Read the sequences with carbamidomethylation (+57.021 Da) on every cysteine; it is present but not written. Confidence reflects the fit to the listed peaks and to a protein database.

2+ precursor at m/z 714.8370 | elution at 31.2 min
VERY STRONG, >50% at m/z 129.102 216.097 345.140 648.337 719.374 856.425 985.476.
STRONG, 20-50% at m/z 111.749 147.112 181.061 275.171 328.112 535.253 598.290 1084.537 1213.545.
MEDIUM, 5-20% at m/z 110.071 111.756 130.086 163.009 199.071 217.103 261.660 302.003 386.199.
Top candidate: SQQ(deam)VEHALMEGAK - good, 90%
Formula: C59H97N17O22S; Theoretical neutral mass: 1427.6715 Da; Precursor error: -8.4 ppm; Matched intensity: 86%; Protein match: Phospholipase A and acyltransferase 5 (PLAAT5, Q96KN8); Organism: Homo sapiens; Precursor neutral mass: 1427.659 Da; Order taken from the database: S1-Q2, M9-E10, G11-A12
Peak identities: b_2 (216.10), y_8 (856.43), y_7 (719.37), y_9 (985.48), b_3 (345.14), y_6 (648.34), y_1-H2O (129.10), y_5 (535.25), y_3 (275.17), y_10 (1084.54), y_1 (147.11), b_3-NH3 (328.11), y_11-H2O^2 (598.29), immonium H (110.07), y_4-H2O (386.20), b_2-NH3 (199.07), y_1-NH3 (130.09), b_2 13C (217.10)

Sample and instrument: Sample organism: Homo sapiens. The protease used was trypsin. Ion dissociation was performed by HCD.